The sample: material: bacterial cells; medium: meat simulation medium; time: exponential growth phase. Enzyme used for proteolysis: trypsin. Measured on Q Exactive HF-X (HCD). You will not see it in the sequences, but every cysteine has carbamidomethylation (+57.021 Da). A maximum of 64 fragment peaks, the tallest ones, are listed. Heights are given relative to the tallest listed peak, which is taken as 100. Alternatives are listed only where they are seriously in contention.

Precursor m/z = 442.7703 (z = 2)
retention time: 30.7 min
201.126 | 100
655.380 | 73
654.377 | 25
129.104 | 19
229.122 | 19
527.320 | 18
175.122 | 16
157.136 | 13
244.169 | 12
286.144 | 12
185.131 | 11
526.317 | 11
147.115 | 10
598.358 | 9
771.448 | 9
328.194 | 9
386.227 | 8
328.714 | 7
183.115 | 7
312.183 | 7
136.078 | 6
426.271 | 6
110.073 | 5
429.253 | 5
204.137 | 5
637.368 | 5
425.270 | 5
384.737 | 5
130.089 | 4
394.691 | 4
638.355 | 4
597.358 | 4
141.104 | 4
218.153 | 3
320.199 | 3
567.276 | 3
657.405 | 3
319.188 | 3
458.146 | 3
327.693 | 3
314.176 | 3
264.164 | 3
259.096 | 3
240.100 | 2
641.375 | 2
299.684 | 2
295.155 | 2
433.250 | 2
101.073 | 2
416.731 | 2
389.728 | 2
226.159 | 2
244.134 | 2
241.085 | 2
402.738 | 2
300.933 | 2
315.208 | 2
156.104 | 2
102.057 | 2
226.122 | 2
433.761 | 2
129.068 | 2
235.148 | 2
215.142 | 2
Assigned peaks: y(1) +K 147.115, y(2) +P 244.169, y(3) +A 315.208, y(4) +N 429.253, y(6) 2+ +KV 328.714, y(7) +D 771.448, y(7) 2+ 386.227, b(2) +LD 229.122, b(6) 641.375, y(1)-H2O 129.104, y(1)-NH3 130.089, y(2)-H2O 226.159, y(6)-NH3 2+ 320.199, b(6)-H2O 2+ 312.183, a(2) 201.126, parent-H2O 2+ 433.761
Suggested sequence: LDKVNAPK
Confidence: near certain, 99%
Other possibilities: none close
Calculated mass: 883.5127 Da
Precursor mass error: +15.1 ppm
Intensity explained: 40%
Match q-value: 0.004
Protein match: DNA-binding protein Spo0J-like (noc, A0A1D2JYU8)
Position in protein: 224-231
Organism: Brochothrix thermosphacta